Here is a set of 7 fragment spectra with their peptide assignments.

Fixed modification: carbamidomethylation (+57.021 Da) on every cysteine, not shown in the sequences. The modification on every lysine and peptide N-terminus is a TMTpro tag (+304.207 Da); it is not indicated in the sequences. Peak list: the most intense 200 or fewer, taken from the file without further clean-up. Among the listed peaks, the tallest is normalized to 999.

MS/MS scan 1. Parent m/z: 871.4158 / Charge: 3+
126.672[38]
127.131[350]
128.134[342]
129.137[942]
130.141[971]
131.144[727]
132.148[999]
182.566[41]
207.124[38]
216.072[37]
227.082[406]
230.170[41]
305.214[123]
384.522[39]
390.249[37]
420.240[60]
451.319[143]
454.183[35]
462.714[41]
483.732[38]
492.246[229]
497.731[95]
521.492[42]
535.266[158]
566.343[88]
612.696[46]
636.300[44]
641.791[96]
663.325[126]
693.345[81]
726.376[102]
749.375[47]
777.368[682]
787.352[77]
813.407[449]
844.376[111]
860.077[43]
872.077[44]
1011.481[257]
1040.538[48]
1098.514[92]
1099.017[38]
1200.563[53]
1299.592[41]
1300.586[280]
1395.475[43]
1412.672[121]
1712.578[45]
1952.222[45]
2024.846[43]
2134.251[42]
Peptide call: DDQNPHSSNICNISCDK 99%
Modifications: only the fixed ones
Molecular formula: C93[13C]14H172N28[15N]4O39S2
Explained intensity: 77%
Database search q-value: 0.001
Protein: Alpha-lactalbumin (LALBA, P00711)
Explained peaks:
- 451.32: y1
- 566.34: y2
- 726.38: y3
- 813.41: y4
- 1040.54: y6
- 1200.56: y7
- 420.24: b1
- 535.27: b2
- 663.33: b3
- 777.37: b4
- 1011.48: b6
- 1098.51: b7
- 1299.59: b9
- 1412.67: b10
- 497.73: b6-NH3^2
- 749.38: a4
- 305.21: intact tag
- 127.13: reporter ion
- 128.13: reporter ion
- 129.14: reporter ion
- 130.14: reporter ion
- 131.14: reporter ion
- 132.15: reporter ion

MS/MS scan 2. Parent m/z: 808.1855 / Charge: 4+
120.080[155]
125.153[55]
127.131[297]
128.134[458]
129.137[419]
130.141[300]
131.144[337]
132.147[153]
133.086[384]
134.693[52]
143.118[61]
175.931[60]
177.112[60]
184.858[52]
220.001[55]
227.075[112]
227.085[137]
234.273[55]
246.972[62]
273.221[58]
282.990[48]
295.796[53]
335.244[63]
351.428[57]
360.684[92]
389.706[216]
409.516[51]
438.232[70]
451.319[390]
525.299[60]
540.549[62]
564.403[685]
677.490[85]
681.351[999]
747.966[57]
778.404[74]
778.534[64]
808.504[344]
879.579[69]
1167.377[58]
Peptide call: NFDPPIEEFNDPYQQLVTTLIK 90%
Modifications: only the fixed ones
Molecular formula: C137[13C]14H231N29[15N]4O44
Explained intensity: 65%
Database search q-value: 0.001
Protein: Prenylcysteine oxidase 1 (Pcyox1, Q99ML5)
Explained peaks:
- 451.32: y1
- 564.40: y2
- 677.49: y3
- 778.53: y4
- 879.58: y5
- 681.35: b3
- 778.40: b4
- 120.08: F immonium
- 127.13: reporter ion
- 128.13: reporter ion
- 129.14: reporter ion
- 130.14: reporter ion
- 131.14: reporter ion
- 132.15: reporter ion

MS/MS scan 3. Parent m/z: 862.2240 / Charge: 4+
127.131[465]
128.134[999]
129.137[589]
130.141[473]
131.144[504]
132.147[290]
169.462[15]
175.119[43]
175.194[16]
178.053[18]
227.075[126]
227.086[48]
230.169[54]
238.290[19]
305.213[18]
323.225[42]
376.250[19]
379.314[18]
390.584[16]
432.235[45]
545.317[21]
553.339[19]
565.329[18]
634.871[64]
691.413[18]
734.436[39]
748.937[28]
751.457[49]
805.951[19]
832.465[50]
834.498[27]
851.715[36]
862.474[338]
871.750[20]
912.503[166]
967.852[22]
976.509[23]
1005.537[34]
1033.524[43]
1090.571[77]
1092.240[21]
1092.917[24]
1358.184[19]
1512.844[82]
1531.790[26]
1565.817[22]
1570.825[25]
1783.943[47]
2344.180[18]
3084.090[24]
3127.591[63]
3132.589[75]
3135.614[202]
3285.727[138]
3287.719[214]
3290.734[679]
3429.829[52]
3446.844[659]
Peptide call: EKETATLNCQSSGSKPAAQLAWR 90%
Modifications: only the fixed ones
Molecular formula: C130[13C]21H248N36[15N]6O46S
Explained intensity: 52%
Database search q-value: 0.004
Protein: Cell adhesion molecule 3 (Cadm3, Q1WIM3)
Explained peaks:
- 175.12: y1
- 432.24: y3
- 545.32: y4
- 912.50: y8
- 634.87: b6^2
- 691.41: b7^2
- 1783.94: b10
- 967.85: b19^3
- 1005.54: b20^3
- 305.21: intact tag
- 127.13: reporter ion
- 128.13: reporter ion
- 129.14: reporter ion
- 130.14: reporter ion
- 131.14: reporter ion
- 132.15: reporter ion

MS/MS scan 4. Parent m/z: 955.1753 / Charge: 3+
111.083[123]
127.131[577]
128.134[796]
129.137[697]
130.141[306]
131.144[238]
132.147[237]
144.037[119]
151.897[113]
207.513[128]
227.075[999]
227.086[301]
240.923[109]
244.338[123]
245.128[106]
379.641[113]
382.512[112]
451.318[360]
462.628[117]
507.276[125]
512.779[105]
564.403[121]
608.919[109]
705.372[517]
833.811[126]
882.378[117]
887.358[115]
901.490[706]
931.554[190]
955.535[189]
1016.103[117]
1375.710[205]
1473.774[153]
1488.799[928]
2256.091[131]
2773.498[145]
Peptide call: DVGEPVPFTEPPESFGFYIK 90%
Modifications: only the fixed ones
Molecular formula: C124[13C]14H201N23[15N]4O38
Explained intensity: 61%
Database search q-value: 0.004
Protein: Leucine-rich PPR motif-containing protein, mitochondrial (Lrpprc, Q5SGE0)
Explained peaks:
- 451.32: y1
- 564.40: y2
- 931.55: y5
- 1488.80: y10
- 705.37: b4
- 901.49: b6
- 1375.71: b10
- 245.13: internal PF
- 127.13: reporter ion
- 128.13: reporter ion
- 129.14: reporter ion
- 130.14: reporter ion
- 131.14: reporter ion
- 132.15: reporter ion

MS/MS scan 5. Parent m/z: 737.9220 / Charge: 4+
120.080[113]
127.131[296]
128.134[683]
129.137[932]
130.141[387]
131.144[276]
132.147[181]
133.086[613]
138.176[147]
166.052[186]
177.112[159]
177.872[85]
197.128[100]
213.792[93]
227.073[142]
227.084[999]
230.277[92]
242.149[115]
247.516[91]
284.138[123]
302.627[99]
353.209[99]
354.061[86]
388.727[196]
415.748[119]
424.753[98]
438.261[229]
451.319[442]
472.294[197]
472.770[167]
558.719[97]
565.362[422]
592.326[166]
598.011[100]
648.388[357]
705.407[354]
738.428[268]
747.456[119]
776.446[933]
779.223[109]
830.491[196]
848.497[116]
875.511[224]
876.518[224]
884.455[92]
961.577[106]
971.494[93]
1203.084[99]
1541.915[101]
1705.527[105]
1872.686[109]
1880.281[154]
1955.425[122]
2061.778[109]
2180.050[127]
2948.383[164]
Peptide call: ASELAVSEVAGLLQADLQNGLNK 90%
Modifications: only the fixed ones
Molecular formula: C116[13C]14H220N30[15N]4O42
Explained intensity: 45%
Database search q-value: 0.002
Protein: Calcium-transporting ATPase type 2C member 1 (Atp2c1, Q64566)
Explained peaks:
- 451.32: y1
- 565.36: y2
- 592.33: b3
- 705.41: b4
- 776.45: b5
- 875.51: b6
- 242.15: internal AGL
- 127.13: reporter ion
- 128.13: reporter ion
- 129.14: reporter ion
- 130.14: reporter ion
- 131.14: reporter ion
- 132.15: reporter ion
- 876.52: b6+i

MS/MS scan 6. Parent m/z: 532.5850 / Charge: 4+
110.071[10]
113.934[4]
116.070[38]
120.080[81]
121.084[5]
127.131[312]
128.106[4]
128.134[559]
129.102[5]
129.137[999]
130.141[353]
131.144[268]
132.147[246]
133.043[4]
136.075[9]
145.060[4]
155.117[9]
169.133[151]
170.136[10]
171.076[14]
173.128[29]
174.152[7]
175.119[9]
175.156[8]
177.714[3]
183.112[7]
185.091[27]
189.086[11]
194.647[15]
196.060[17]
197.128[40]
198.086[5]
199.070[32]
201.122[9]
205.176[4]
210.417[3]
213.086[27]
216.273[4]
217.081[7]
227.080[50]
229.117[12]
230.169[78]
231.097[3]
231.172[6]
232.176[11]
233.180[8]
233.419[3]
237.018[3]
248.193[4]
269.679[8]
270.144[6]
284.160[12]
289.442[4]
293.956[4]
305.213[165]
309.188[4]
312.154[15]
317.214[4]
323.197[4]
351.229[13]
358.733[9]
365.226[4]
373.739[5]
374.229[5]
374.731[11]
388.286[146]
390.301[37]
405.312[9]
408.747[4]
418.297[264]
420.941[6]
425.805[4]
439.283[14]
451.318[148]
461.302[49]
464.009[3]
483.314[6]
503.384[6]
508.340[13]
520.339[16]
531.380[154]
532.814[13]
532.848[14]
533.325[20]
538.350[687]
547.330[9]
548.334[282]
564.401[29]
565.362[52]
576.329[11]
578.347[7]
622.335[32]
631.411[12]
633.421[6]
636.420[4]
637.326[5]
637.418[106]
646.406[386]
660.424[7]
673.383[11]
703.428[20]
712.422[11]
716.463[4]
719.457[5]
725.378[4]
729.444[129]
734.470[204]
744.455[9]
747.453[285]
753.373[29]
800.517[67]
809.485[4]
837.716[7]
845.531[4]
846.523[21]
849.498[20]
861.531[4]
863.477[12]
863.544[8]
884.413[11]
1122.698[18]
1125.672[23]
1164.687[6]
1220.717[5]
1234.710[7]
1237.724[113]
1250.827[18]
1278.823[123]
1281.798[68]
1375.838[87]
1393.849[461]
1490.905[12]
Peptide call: LIDTVKDPVSK 99%
Modifications: only the fixed ones
Molecular formula: C78[13C]21H170N16[15N]6O27
Explained intensity: 82%
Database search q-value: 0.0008
Protein: Casein kinase II subunit alpha (Csnk2a2, F7FH41)
Explained peaks:
- 451.32: y1
- 538.35: y2
- 269.68: y2^2
- 637.42: y3
- 734.47: y4
- 849.50: y5
- 1281.80: y6
- 418.30: b1
- 646.41: b3
- 747.45: b4
- 846.52: b5
- 1278.82: b6
- 1393.85: b7
- 1490.91: b8
- 520.34: y2-H2O
- 716.46: y4-H2O
- 358.73: y4-H2O^2
- 729.44: b4-H2O
- 1375.84: b7-H2O
- 390.30: a1
- 503.38: a2
- 719.46: a4
- 1250.83: a6
- 169.13: internal PV-CO
- 173.13: internal TV-CO
- 183.11: internal TV-H2O
- 185.09: internal DP-CO
- 189.09: internal DT-CO
- 197.13: internal PV
- 199.07: internal DT-H2O
- 201.12: internal TV
- 213.09: internal DP
- 217.08: internal DT
- 229.12: internal ID
- 284.16: internal PVS
- 312.15: internal DPV
- 548.33: internal KD
- 633.42: internal TVK
- 744.46: internal VKDP
- 305.21: intact tag
- 127.13: reporter ion
- 128.13: reporter ion
- 129.14: reporter ion
- 130.14: reporter ion
- 131.14: reporter ion
- 132.15: reporter ion
- 170.14: internal PV-CO+i

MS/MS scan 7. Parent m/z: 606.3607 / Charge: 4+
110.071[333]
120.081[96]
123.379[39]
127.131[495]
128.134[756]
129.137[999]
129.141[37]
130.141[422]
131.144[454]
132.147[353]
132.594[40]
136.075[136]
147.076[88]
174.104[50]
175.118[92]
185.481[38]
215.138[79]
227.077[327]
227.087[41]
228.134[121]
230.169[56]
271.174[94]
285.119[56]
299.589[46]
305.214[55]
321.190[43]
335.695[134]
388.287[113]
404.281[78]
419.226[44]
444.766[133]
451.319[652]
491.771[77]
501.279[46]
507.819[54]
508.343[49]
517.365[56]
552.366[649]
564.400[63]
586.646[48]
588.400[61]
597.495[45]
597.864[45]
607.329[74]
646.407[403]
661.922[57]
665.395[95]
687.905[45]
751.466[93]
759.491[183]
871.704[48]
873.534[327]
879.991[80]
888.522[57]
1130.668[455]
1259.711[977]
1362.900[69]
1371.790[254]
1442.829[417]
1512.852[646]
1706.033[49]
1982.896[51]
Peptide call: IAVYHLQELASVELTK 90%
Modifications: only the fixed ones
Molecular formula: C99[13C]14H186N22[15N]4O31
Explained intensity: 53%
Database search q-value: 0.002
Protein: Zinc finger protein 512 (Zfp512, A0A8I6A0X6)
Explained peaks:
- 451.32: y1
- 552.37: y2
- 588.40: b3
- 751.47: b4
- 888.52: b5
- 444.77: b5^2
- 1371.79: b9
- 1442.83: b10
- 215.14: internal LT
- 110.07: H immonium
- 136.08: Y immonium
- 305.21: intact tag
- 127.13: reporter ion
- 128.13: reporter ion
- 129.14: reporter ion
- 129.14: reporter ion
- 130.14: reporter ion
- 131.14: reporter ion
- 132.15: reporter ion

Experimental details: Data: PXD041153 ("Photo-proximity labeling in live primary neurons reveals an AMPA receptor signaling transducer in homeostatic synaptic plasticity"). The sample analysed here came from Rattus norvegicus. Photo-proximity labeling with antibody-conjugated flavin photocatalysts was used in live primary rat neurons to biotinylate and recover proteins near the GluA1 subunit of AMPA receptors. Enriched proteins were quantified by TMT multiplexed proteomics to find interactors, leading to a calcium sensor involved in homeostatic plasticity. Digestion: trypsin. The measurements were made on Orbitrap Exploris 480. Fragment m/z values are singly charged equivalents where a charge could be assigned, and as recorded otherwise.